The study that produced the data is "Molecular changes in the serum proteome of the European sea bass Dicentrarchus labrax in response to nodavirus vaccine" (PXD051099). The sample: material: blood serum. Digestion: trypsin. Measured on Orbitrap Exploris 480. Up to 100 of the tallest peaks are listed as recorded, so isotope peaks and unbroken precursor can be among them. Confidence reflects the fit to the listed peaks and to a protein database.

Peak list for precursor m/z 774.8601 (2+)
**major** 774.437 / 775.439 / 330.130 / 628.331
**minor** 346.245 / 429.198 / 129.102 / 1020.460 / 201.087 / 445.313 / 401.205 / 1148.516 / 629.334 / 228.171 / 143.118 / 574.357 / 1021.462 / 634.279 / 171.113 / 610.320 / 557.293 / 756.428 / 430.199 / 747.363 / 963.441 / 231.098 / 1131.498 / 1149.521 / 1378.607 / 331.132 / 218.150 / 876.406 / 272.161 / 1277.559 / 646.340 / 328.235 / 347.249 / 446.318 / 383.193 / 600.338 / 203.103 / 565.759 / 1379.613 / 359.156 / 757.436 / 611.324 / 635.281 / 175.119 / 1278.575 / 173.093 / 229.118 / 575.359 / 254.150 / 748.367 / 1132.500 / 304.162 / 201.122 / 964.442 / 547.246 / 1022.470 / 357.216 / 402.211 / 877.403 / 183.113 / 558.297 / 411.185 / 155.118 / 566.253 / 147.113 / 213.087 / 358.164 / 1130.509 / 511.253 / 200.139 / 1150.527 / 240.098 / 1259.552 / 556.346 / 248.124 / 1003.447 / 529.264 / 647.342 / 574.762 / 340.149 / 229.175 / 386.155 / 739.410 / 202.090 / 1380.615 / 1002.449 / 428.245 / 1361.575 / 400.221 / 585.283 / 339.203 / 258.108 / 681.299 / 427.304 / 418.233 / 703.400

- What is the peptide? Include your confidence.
  * AVTEQGSELSNEER	almost certain, 99%

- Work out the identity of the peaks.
  175.119 is y1+; 304.162 is y2+; 547.246 is y4+; 634.279 is y5+; 747.363 is y6+; 876.406 is y7+; 963.441 is y8+; 1020.460 is y9+; 1148.516 is y10+; 574.762 is y10++; 1277.559 is y11+; 1378.607 is y12+; 171.113 is b2+; 272.161 is b3+; 401.205 is b4+; 529.264 is b5+; 1002.449 is y9-H2O+; 1130.509 is y10-H2O+; 1131.498 is y10-NH3+; 565.759 is y10-H2O++; 566.253 is y10-NH3++; 1259.552 is y11-H2O+; 1361.575 is y12-NH3+; 681.299 is y12-NH3++; 254.150 is b3-H2O+; 383.193 is b4-H2O+; 511.253 is b5-H2O+; 143.118 is a2+; 359.156 is TEQ internal; 402.211 is b4+ iso1; 635.281 is y5+ iso1; 748.367 is y6+ iso1; 877.403 is y7+ iso1; 964.442 is y8+ iso1; 1003.447 is y9-H2O+ iso1; 1021.462 is y9+ iso1; 1022.470 is y9+ iso2; 1132.500 is y10-NH3+ iso1; 1149.521 is y10+ iso1; 1150.527 is y10+ iso2; 1379.613 is y12+ iso1; 1380.615 is y12+ iso2